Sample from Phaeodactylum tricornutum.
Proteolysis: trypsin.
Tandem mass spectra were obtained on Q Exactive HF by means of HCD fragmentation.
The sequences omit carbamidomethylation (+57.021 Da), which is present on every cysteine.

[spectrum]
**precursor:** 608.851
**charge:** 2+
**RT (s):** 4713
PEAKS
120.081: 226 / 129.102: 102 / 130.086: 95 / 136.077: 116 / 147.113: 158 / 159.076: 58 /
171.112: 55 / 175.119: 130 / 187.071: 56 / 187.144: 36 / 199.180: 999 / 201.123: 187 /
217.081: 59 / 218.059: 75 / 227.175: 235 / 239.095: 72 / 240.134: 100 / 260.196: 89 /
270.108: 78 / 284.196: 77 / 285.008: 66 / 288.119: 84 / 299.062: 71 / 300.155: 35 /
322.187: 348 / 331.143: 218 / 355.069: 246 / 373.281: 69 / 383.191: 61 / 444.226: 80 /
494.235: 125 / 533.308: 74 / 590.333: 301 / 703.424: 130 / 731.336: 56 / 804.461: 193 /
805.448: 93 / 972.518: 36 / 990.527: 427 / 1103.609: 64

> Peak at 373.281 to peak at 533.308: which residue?
The gap equals 160.027 and corresponds to cysteine (C) with carbamidomethylation, which has a residue mass of 160.031.

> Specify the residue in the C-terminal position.
K = lysine.

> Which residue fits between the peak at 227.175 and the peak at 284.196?
The peaks are 57.021 apart, matching glycine (G) with residue mass 57.021.

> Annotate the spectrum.
147.113 -> y1 +K; 260.196 -> y2 +I; 373.281 -> y3 +L; 533.308 -> y4 +C; 590.333 -> y5 +G; 804.461 -> y7 +TI; 990.527 -> y9 +GE; 1103.609 -> y10 +L; 227.175 -> b2 +LL; 284.196 -> b3 +G; 129.102 -> y1-H2O; 130.086 -> y1-NH3; 972.518 -> y9-H2O; 199.180 -> a2; 159.076 -> internal-GE-CO; 171.112 -> internal-LG; 187.071 -> internal-GE; 218.059 -> internal-GC; 270.108 -> internal-GET-H2O; 288.119 -> internal-GET; 300.155 -> internal-LGE; 331.143 -> internal-IGC; 444.226 -> internal-IGCL

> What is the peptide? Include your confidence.
LLGETIGCLIK, probability 99%